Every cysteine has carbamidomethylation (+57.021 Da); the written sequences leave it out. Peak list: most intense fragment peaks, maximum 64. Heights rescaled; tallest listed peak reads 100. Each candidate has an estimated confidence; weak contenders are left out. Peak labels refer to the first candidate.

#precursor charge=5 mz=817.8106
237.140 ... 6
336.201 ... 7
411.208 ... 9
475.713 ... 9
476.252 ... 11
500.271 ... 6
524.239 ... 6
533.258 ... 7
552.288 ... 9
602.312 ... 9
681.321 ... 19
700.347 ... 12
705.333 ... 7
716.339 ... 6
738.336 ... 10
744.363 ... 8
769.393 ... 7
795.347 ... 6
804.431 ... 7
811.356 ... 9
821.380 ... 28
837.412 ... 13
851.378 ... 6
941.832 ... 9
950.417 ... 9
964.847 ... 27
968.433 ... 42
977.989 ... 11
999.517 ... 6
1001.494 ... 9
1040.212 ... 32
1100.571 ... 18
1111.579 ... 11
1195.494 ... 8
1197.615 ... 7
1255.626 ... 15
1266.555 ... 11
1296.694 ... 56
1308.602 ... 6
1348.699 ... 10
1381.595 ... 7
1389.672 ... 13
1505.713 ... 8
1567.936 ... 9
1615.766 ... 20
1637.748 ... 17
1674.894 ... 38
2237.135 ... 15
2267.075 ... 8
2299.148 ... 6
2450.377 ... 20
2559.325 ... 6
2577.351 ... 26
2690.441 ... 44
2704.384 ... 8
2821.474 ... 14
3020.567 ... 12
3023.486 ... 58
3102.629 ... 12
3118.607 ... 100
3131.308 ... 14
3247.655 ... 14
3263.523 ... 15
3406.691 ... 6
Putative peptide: unassigned

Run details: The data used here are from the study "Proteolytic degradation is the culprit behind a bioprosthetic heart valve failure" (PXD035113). The sample under study is from Homo sapiens. Protease used: trypsin. The instrument used was maXis.